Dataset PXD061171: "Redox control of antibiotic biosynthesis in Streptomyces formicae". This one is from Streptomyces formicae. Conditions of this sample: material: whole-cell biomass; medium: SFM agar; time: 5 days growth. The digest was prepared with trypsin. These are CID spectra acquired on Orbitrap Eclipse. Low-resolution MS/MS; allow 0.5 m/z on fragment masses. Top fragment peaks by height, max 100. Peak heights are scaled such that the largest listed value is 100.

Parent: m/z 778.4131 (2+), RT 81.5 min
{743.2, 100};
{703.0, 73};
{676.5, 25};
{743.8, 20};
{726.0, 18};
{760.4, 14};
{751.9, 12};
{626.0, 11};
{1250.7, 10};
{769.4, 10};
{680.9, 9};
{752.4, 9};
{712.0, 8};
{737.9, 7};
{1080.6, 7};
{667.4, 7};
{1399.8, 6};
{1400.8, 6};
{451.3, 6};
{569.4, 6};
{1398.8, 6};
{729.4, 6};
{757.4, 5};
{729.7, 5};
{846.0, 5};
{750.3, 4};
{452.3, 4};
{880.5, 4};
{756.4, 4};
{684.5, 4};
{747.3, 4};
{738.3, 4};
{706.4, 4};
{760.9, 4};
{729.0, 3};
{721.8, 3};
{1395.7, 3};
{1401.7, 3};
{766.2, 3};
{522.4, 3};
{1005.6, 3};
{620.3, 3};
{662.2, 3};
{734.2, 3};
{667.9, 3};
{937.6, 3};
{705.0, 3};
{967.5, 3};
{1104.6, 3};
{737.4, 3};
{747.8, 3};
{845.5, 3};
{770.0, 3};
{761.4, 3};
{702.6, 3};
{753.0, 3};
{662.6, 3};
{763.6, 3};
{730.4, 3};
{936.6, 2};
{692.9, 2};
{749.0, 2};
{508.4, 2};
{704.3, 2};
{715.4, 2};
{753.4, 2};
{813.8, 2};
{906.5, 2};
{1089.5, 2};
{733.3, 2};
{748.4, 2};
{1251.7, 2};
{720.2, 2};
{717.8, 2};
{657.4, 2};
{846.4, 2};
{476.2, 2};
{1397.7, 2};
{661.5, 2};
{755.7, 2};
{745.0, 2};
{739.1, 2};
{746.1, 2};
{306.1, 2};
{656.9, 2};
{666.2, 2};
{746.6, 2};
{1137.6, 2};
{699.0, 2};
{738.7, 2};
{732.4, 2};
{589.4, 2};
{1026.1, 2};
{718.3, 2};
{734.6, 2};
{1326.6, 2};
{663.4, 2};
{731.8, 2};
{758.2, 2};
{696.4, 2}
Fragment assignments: y7 = 676.5; b9 = 1250.7; prec-H2O^2 = 769.4; b7 = 1080.6; b5 = 880.5; b3 = 620.3; b6 = 967.5; y9 = 936.6; b9 13C = 1251.7; y5 = 476.2; y3 = 306.1; b8 = 1137.6
Proposed sequence: [+304.2071]-VTDPYSLGLTAD (75%); alternatively none of these (25%)